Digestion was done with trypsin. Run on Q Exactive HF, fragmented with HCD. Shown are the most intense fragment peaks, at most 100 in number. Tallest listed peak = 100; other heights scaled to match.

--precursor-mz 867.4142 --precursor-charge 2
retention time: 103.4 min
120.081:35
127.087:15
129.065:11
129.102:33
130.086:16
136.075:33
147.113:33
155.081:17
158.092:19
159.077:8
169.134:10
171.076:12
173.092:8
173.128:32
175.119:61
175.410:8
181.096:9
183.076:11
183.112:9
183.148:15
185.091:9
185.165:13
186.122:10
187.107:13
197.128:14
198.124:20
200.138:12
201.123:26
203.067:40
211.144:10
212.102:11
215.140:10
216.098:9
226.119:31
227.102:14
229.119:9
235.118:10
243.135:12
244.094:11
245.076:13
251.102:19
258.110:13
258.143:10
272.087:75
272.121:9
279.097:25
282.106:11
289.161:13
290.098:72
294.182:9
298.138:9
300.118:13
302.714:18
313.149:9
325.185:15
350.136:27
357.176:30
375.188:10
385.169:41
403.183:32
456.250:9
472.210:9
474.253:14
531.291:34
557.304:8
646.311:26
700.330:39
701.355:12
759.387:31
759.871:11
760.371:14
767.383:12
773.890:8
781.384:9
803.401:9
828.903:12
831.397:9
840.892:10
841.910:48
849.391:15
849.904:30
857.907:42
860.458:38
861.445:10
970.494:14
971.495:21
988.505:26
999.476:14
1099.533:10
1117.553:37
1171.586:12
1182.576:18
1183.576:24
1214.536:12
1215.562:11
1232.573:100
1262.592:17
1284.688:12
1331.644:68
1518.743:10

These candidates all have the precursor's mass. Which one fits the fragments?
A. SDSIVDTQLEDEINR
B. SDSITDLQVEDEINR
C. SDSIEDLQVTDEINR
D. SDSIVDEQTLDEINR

SDSIVDEQTLDEINR, labeled D. Ion matches (b and y): 10 for A, 8 for B, 8 for C and 13 for D.

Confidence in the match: 99%
Interpreted peaks: 175.119 [y1] | 289.161 [y2] | 531.291 [y4] | 646.311 [y5] | 759.387 [y6] | 860.458 [y7] | 988.505 [y8] | 1117.553 [y9] | 1232.573 [y10] | 1331.644 [y11] | 203.067 [b2] | 290.098 [b3] | 403.183 [b4] | 158.092 [y1-NH3] | 970.494 [y8-H2O] | 971.495 [y8-NH3] | 1099.533 [y9-H2O] | 1215.562 [y10-NH3] | 272.087 [b3-H2O] | 385.169 [b4-H2O] | 375.188 [a4] | 357.176 [EIN internal]